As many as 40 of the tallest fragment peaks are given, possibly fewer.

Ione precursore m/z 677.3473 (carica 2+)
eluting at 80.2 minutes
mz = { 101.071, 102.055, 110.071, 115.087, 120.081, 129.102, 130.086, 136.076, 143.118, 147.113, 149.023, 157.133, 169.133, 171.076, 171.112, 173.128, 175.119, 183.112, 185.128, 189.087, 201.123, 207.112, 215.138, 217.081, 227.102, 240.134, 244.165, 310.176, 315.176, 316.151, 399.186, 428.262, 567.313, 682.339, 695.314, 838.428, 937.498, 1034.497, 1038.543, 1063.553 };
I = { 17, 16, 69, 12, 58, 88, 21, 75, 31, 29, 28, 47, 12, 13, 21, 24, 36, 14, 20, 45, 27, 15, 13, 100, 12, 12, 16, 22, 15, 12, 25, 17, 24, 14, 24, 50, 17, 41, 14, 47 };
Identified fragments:
ion	m/z
y1	147.113
y2	310.176
y5	567.313
y6	682.339
y8	838.428
y9	937.498
y10	1038.543
b2	217.081
b3	316.151
y1-H2O	129.102
y1-NH3	130.086
b4-H2O	399.186
a2	189.087
imm. E	102.055
imm. Y	136.076
Proposed peptides:
1) SEVTVGVDGSLYK: 0.99
Elemental formula: C59H96N14O22
Calculated mass: 1352.6824 Da
From protein: Hexokinase (Q26609)
Location: 392-404
Organism: Schistosoma mansoni
Observed mass: 1352.680 Da
Order not fixed by the main ion series: S1-E2, G6-V7, G9-L11

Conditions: Sample origin: Schistosoma mansoni. The sample: material: male head; time: adult, 45 days after mouse infection; sex: male. The protease here was trypsin.